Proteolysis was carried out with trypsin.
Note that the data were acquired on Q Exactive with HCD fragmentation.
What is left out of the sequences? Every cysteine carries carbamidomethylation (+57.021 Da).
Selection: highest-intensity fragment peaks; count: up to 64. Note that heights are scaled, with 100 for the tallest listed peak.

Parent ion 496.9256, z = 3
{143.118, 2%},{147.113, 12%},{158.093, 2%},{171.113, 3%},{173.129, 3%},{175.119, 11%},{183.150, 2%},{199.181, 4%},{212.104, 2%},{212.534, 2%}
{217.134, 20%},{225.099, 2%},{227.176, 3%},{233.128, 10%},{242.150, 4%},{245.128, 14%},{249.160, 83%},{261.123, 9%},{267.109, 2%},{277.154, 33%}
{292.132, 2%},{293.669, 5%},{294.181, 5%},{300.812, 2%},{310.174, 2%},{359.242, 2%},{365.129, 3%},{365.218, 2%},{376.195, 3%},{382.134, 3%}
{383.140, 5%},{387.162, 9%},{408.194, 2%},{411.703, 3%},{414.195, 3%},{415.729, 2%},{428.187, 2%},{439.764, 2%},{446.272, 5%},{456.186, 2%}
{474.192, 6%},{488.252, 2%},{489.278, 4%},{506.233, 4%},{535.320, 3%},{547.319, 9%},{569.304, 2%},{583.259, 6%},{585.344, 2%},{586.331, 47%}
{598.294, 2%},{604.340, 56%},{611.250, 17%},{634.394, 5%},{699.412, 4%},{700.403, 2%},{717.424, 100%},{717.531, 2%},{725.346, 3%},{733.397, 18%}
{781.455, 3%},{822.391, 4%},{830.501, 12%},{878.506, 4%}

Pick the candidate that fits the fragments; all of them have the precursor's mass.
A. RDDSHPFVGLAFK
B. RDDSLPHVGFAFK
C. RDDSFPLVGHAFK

Candidate A, RDDSHPFVGLAFK. Number of matched b and y ions: 14 for A, 7 for B and 6 for C.

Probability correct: 99%
Explained peaks: 147.113 y1 | 294.181 y2 | 365.218 y3 | 535.320 y5 | 634.394 y6 | 781.455 y7 | 878.506 y8 | 439.764 y8 2+ | 387.162 b3 | 474.192 b4 | 611.250 b5 | 428.187 b7 2+ | 506.233 b9 2+ | 598.294 b11 2+ | 277.154 y2-NH3 | 456.186 b4-H2O | 583.259 a5